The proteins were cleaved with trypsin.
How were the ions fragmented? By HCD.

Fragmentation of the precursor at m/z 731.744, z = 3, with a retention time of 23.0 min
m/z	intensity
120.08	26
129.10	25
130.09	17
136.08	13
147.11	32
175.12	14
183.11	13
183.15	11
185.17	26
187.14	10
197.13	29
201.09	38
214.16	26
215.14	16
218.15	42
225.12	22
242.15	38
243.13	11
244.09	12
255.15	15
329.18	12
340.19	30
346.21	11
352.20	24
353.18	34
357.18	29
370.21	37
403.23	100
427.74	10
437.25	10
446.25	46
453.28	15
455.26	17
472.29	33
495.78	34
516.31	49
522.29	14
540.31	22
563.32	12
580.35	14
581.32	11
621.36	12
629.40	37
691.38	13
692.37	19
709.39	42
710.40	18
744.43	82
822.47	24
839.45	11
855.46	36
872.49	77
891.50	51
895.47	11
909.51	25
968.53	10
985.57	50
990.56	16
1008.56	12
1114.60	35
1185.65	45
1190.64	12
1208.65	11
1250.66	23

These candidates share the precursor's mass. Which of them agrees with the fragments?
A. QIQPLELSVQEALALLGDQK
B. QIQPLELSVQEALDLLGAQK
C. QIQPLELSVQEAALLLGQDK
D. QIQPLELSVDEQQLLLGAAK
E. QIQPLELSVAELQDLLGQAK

Option: E; peptide: QIQPLELSVAELQDLLGQAK. The matched b and y ions number 10 for A, 14 for B, 9 for C, 11 for D and 19 for E.

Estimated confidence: 99%
Peak annotations: 147.11 -> y1 | 218.15 -> y2 | 346.21 -> y3 | 403.23 -> y4 | 516.31 -> y5 | 629.40 -> y6 | 744.43 -> y7 | 872.49 -> y8 | 985.57 -> y9 | 1114.60 -> y10 | 1185.65 -> y11 | 242.15 -> b2 | 370.21 -> b3 | 580.35 -> b5 | 709.39 -> b6 | 822.47 -> b7 | 909.51 -> b8 | 1008.56 -> b9 | 1208.65 -> b11 | 129.10 -> y1-18 | 130.09 -> y1-17 | 329.18 -> y3-17 | 855.46 -> y8-17 | 427.74 -> y8-18^2 | 225.12 -> b2-17 | 352.20 -> b3-18 | 353.18 -> b3-17 | 563.32 -> b5-17 | 691.38 -> b6-18 | 692.37 -> b6-17 | 891.50 -> b8-18 | 990.56 -> b9-18 | 1190.64 -> b11-18 | 214.16 -> a2 | 201.09 -> AE internal | 215.14 -> LE-28 internal | 243.13 -> LE internal | 244.09 -> QD internal | 340.19 -> PLE internal | 357.18 -> LQD internal